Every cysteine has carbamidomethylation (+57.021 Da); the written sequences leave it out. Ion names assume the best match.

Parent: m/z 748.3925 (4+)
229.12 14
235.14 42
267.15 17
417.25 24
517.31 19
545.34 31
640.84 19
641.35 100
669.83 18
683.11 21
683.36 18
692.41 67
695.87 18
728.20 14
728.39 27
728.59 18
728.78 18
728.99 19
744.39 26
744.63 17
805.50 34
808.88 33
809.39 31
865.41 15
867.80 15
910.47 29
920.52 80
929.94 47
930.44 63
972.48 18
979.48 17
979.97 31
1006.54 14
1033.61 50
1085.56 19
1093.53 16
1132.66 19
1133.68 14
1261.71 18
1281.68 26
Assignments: 417.25: y3; 545.34: y4; 692.41: y5; 805.50: y6; 920.52: y7; 1033.61: y8; 517.31: y8^2; 1132.66: y9; 1261.71: y10; 669.83: b12^2; 808.88: b14^2; 865.41: b15^2; 929.94: b16^2; 979.48: b17^2; 1093.53: b19^2; 910.47: y15-H2O^2; 235.14: a2; 229.12: internal-DL; 930.44: b16^2 13C
Top hit: YVKNTHATTHNAYDLEVIDIFKIER
ID confidence: probable, 90%
Modified residues: none | Formula: C135H208N36O41 | Share of listed intensity explained: 56% | Backbone bonds with an ion: 10 of 24 | Protein: Poly [ADP-ribose] polymerase 1 (PARP1, P09874) | Location: 817-841 | Protein's organism: Homo sapiens | Measured neutral mass: 2989.541 Da | Order taken from the database: Y1-A12, Y13-D14, I23-R25

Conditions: Derived from Homo sapiens. Recorded for this sample: treatment: SP1 motif DNA; method: label-free; reduction/alkylation: DTT and iodoacetamide. Proteins were cut into peptides with trypsin. Ions fragmented via HCD.